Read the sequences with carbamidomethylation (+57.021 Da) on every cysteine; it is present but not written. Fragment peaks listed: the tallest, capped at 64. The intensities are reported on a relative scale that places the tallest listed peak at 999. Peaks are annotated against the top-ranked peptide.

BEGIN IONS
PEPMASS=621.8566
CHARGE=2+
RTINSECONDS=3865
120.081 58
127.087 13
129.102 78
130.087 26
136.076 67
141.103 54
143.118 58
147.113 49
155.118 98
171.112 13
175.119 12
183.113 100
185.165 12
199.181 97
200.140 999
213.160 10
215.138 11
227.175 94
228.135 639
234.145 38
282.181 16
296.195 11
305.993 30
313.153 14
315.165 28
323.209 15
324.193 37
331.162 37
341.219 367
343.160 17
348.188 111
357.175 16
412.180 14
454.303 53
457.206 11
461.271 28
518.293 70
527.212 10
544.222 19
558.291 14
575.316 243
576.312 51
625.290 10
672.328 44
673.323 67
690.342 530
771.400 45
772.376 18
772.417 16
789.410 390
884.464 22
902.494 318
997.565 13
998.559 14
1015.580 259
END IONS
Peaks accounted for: 147.113 is y1 +K, 234.145 is y2 +S, 348.188 is y3 +N, 461.271 is y4 +L, 518.293 is y5 +G, 575.316 is y6 +G, 690.342 is y7 +N(deam), 789.410 is y8 +V, 902.494 is y9 +L, 1015.580 is y10 +I, 228.135 is b2 +NI, 341.219 is b3 +I, 454.303 is b4 +L, 129.102 is y1-H2O, 130.087 is y1-NH3, 331.162 is y3-NH3, 558.291 is y6-NH3, 672.328 is y7-H2O, 673.323 is y7-NH3, 771.400 is y8-H2O, 997.565 is y10-H2O, 998.559 is y10-NH3, 323.209 is b3-H2O, 324.193 is b3-NH3, 200.140 is a2, 143.118 is int(GL-CO), 171.112 is int(GL), 185.165 is int(LV-CO), 199.181 is int(II-CO), 213.160 is int(LV), 227.175 is int(II), 315.165 is int(LNS), 343.160 is int(N(deam)GGL)
What it could be:
1) NIILVN(deam)GGLNSK (high)
Elemental formula: C54H95N15O18
Theoretical neutral mass: 1241.6980 Da
Precursor mass error: +0.6 ppm
Backbone bonds with an ion: 10 of 11
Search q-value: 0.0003
Protein: Aldehyde-alcohol dehydrogenase (adhE1, Q184F6)
Species: Clostridioides difficile
Residues whose order the peaks leave open: N1-I2

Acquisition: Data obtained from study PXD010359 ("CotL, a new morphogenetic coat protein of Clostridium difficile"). Biological source: Clostridioides difficile 630. Digest: trypsin. Mass spectrometer Q Exactive HF, fragmentation HCD.